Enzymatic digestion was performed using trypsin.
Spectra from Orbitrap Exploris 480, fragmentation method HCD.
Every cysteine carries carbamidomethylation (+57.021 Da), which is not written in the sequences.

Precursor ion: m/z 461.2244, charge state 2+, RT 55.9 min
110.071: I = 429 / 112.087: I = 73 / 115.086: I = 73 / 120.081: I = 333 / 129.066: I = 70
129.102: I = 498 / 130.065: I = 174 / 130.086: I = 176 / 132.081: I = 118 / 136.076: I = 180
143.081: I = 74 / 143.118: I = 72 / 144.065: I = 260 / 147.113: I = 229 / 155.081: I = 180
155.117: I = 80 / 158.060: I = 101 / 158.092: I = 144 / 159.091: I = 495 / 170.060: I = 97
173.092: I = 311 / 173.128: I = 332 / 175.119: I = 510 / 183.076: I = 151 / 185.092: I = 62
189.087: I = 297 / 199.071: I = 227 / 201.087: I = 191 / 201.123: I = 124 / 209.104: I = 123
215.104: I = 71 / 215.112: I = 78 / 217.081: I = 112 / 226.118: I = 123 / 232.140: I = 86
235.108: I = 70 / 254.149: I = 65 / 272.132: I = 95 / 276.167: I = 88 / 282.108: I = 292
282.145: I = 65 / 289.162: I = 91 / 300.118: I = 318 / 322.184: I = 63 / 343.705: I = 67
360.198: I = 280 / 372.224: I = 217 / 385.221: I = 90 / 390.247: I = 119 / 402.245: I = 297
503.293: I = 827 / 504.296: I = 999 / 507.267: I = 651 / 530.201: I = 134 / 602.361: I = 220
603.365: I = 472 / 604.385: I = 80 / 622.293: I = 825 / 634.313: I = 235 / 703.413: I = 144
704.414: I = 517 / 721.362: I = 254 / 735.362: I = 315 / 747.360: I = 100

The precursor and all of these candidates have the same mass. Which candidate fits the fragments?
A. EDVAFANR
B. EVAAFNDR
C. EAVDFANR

C
Compare the matched b and y ions: 4 for A, 2 for B and 7 for C.

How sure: 99%
Interpreted peaks:
112.087: imm(R-NH3)
120.081: imm(F)
158.092: y1-NH3
173.092: a2
175.119: y1
183.076: b2-H2O
201.087: b2
272.132: y2-NH3
282.145: b3-H2O
289.162: y2
360.198: y3
507.267: y4
622.293: y5
721.362: y6
Probably mixed in: DTTVTGLGR [z=2] - b2 217.081, y2 232.140, y4 402.245, y5 503.293, y6 602.361, y7 703.413